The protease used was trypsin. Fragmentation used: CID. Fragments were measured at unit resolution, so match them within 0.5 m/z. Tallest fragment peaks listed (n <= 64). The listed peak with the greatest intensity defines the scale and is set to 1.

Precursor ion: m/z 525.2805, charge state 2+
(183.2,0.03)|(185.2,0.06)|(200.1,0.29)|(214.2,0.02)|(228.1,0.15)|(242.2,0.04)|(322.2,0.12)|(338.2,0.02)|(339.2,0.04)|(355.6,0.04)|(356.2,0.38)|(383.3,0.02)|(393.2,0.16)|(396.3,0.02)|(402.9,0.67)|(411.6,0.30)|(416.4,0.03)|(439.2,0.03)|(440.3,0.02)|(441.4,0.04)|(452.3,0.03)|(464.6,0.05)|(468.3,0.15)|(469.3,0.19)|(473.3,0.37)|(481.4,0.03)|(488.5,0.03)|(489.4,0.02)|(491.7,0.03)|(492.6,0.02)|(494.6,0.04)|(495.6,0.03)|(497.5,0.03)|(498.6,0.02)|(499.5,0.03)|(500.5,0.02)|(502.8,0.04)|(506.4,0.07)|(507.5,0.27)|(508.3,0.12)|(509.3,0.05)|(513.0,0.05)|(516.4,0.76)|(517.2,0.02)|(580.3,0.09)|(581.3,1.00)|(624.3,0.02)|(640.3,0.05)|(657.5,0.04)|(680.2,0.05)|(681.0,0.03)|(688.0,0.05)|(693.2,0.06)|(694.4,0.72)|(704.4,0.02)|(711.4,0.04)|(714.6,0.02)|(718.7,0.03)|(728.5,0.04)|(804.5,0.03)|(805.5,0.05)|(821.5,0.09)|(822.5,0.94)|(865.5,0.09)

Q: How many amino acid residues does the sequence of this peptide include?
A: 9 residues in total.

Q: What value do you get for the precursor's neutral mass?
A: Neutral mass: 1048.546 Da; formula: (m/z − 1.00728) × 2.

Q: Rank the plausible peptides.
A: NIQIGMAHR(+10) [99%]

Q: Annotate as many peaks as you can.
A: 185.2 is y1, 200.1 is a2, 228.1 is b2, 322.2 is y2, 338.2 is b3-18, 339.2 is b3-17, 356.2 is b3, 393.2 is y3, 411.6 is y7^2, 452.3 is b4-17, 468.3 is y8^2, 469.3 is b4, 516.4 is prec-18^2, 581.3 is y5, 640.3 is b6-17, 657.5 is b6, 694.4 is y6, 711.4 is b7-17, 728.5 is b7, 805.5 is y7-17, 822.5 is y7, 865.5 is b8

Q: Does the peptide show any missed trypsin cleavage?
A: No.

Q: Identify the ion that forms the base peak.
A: m/z 581.3 is labelled y5, which refers to the last 5 residues (GMAHR), charge 1+.

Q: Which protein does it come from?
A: 2-oxoglutarate dehydrogenase E1 component (odhA, A6QGW6), residues 235 to 243.

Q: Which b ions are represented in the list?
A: b2, b3, b4, b6, b7 and b8.